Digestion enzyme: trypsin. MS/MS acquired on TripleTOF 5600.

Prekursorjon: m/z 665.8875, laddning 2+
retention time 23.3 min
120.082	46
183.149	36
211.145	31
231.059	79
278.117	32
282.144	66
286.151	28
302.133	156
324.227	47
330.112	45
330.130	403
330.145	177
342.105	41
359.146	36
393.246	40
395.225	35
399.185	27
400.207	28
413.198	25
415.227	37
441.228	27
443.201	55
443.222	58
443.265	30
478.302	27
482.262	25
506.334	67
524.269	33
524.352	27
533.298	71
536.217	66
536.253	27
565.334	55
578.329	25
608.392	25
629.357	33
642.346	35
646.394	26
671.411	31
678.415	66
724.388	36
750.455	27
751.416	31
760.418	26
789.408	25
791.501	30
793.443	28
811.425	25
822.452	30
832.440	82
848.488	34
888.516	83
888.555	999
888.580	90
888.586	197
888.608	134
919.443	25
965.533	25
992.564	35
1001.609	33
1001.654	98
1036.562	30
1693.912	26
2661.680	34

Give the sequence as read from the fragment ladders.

The uncharged mass of the precursor at m/z 665.8875 (2+) is 1329.760 Da.

The y-ion series, read from the C-terminus, with a start of 19.018 (water plus a proton):
y 478.302: +459.284 = residues left unassigned
y 565.334: +87.032 = S
y 678.415: +113.081 = L/I
y 791.501: +113.086 = L/I
y 888.555: +97.054 = P
y 1001.654: +113.099 = L/I
Interval from the last y ion to the full peptide (MH+): 329.11 = residues left unassigned

b ladder, read from the N-terminal end, beginning with a proton (1.007):
b2 231.059: +230.052 = maybe D + D
b3 330.130: +99.071 = V
b4 443.222: +113.092 = L/I

Combined: (230.052 Da)VLPLLS(459.284 Da). These steps give only the mass of each gap. Leu and Ile weigh the same, so both are written L.

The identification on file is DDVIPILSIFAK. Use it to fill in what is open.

230.052 = DD (calculated 230.054)
459.284 = IFAK (calculated 459.285)
Calculated mass 1329.754 Da; observed 1329.760 Da.

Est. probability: 0.99
What each peak is:
m/z 120.082: imm. F
m/z 183.149: int(IP-CO)
m/z 211.145: int(IP)
m/z 231.059: b2+
m/z 302.133: a3+
m/z 324.227: int(IPI)
m/z 330.130: b3+
m/z 443.222: b4+
m/z 478.302: y4+
m/z 565.334: y5+
m/z 671.411: int(PILSIF)
m/z 678.415: y6+
m/z 791.501: y7+
m/z 888.555: y8+
m/z 1001.654: y9+